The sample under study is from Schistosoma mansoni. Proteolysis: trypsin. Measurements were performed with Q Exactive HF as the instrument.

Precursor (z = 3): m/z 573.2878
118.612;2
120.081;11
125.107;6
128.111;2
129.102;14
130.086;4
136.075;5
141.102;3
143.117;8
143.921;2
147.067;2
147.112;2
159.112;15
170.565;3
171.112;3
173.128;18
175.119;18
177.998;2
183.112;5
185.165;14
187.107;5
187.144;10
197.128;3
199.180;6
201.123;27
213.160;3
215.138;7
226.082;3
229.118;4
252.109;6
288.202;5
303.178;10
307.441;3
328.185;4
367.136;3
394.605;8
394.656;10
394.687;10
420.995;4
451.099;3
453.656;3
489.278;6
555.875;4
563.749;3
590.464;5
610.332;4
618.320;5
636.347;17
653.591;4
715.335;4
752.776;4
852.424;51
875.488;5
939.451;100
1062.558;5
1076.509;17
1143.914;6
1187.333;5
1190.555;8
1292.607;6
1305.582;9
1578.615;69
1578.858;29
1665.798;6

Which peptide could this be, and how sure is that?
LSVLDNHSSEFNVTR
ID confidence: 0.99
Next best: none

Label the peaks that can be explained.
175.119,y1
489.278,y4
636.347,y5
852.424,y7
939.451,y8
1076.509,y9
1190.555,y10
1305.582,y11
201.123,b2
183.112,b2-H2O
173.128,a2
159.112,internal-SV-CO
185.165,internal-VL-CO
187.107,internal-SV
213.160,internal-VL
229.118,internal-LD
252.109,internal-NH
328.185,internal-VLD
367.136,internal-DNH
120.081,imm. F